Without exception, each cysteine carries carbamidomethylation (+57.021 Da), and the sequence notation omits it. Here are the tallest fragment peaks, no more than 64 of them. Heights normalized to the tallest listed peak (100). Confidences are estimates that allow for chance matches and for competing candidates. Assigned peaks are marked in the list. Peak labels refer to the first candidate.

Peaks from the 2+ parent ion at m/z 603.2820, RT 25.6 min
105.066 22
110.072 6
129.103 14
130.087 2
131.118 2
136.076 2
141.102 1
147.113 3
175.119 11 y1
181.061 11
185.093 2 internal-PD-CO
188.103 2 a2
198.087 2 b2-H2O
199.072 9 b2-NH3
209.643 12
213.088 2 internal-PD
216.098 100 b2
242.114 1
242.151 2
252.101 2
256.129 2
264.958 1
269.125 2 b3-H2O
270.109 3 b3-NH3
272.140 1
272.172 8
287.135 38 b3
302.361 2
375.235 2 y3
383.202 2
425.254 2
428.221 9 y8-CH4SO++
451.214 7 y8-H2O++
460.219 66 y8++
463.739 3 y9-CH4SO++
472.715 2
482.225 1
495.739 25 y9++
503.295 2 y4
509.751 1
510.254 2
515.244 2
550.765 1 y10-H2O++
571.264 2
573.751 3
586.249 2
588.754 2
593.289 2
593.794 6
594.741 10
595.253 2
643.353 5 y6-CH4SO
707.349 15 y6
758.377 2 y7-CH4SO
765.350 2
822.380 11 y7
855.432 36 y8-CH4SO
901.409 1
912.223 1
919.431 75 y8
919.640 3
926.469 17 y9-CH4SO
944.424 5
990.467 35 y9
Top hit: SQAPDGM[+15.9949]QSLR
Confidence: 99%
Error: -1.0 ppm
Share of listed intensity explained: 76%
Backbone bonds with an ion: 7 of 10
Protein match: Non-receptor tyrosine-protein kinase TYK2 (TYK2, P29597)
Taxon: Homo sapiens

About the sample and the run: The material is from Homo sapiens. The sample: material: cultured breast cancer cells. The sample was digested using trypsin. Fragmentation was carried out by HCD.